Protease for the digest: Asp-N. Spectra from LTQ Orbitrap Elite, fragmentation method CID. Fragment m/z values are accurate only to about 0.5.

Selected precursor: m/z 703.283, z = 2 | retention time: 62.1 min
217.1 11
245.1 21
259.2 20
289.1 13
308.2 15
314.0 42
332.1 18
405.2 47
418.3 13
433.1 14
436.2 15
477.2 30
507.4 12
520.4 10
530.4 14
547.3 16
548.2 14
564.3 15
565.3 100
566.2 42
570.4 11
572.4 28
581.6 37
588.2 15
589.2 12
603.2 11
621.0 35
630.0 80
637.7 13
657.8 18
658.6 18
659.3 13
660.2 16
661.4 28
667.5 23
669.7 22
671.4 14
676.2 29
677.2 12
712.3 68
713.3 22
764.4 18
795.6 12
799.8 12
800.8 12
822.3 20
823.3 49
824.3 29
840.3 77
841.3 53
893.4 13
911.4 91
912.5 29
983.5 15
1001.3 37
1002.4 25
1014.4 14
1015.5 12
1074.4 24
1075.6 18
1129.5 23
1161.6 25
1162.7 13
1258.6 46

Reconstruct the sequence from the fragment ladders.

For the precursor at m/z 703.283 in charge state 2+, the neutral mass is 1404.551 Da.

y-ion ladder, read starting at the C-terminus, from H2O plus a proton (19.018):
y ion 405.2: +386.2 = a stretch of undetermined residues
y ion 565.3: +160.1 = C(+57.02)
y ion 712.3: +147.0 = F
y ion 840.3: +128.0 = K/Q
y ion 911.4: +71.1 = A
y ion 1074.4: +163.0 = Y
y ion 1161.6: +87.2 = S
Delta (MH+ - last y): 244.0 = a gap consistent with D + E, or F + P, or L/I + M, or M(+15.99) + P

Stepping through the b ions from the N-terminus, beginning from a proton (1.007):
b2 245.1: +244.1 = a gap consistent with D + E, or F + P, or L/I + M, or M(+15.99) + P
b3 332.1: +87.0 = S
b ion 1001.3: +669.2 = a stretch of undetermined residues
b ion 1129.5: +128.2 = K/Q
b ion 1258.6: +129.1 = E
Remainder from the last b ion to MH+ minus water: 128.9 = E

Putting the steps together: [gap 244.1]SYA(K/Q)FC[Carbamidomethyl](K/Q)EE. This is not a full sequence.

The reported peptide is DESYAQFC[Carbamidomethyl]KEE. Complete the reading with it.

The gap of 244.1 is DE, calculated 244.070.
Calculated mass 1404.550 Da; observed 1404.551 Da.

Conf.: 0.99
Fragment ions:
ion	m/z
a2	217.1
b2	245.1
b3-H2O	314.0
b3	332.1
y3	405.2
b4-H2O	477.2
y4-H2O	547.3
y4	565.3
y9++	581.6
b10++	630.0
b6-H2O	676.2
y5	712.3
y5 13C	713.3
y6-H2O	822.3
b7-H2O or y6-NH3	823.3
y6	840.3
y7-H2O	893.4
y7	911.4
y7 13C	912.5
b8-H2O	983.5
b8	1001.3
b8 13C	1002.4
y8	1074.4
y8 13C	1075.6
b9	1129.5
y9	1161.6
y9 13C	1162.7
b10	1258.6